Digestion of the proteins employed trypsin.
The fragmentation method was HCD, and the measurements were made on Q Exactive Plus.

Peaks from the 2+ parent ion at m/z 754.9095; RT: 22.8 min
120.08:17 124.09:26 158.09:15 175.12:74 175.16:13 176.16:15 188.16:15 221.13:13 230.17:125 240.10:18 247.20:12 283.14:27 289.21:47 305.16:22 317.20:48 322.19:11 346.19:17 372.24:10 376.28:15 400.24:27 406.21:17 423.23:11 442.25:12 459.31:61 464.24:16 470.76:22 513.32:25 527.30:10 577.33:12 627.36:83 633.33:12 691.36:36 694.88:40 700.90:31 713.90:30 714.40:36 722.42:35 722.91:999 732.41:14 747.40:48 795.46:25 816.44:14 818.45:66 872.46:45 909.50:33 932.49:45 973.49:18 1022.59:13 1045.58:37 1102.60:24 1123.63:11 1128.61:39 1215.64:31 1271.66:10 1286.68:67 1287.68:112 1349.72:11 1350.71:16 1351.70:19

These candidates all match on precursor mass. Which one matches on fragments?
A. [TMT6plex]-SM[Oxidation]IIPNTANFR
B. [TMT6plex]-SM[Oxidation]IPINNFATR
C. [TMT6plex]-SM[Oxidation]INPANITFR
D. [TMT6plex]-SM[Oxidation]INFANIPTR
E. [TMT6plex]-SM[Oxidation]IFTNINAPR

C.

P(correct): 99%
Peak labels: 120.08: Imm-F, 158.09: y1-NH3, 175.12: y1, 230.17: tag ion, 289.21: a1, 305.16: y2-NH3, 317.20: b1, 322.19: y2, 400.24: b2-CH4SO, 406.21: y3-NH3, 423.23: y3, 464.24: b2, 513.32: b3-CH4SO, 577.33: b3, 627.36: b4-CH4SO, 633.33: y5-NH3, 691.36: b4, 722.91: precursor-CH4SO++, 795.46: b6-CH4SO, 818.45: y7, 909.50: b7-CH4SO, 932.49: y8, 973.49: b7, 1022.59: b8-CH4SO, 1045.58: y9, 1123.63: b9-CH4SO, 1128.61: y10-CH4SO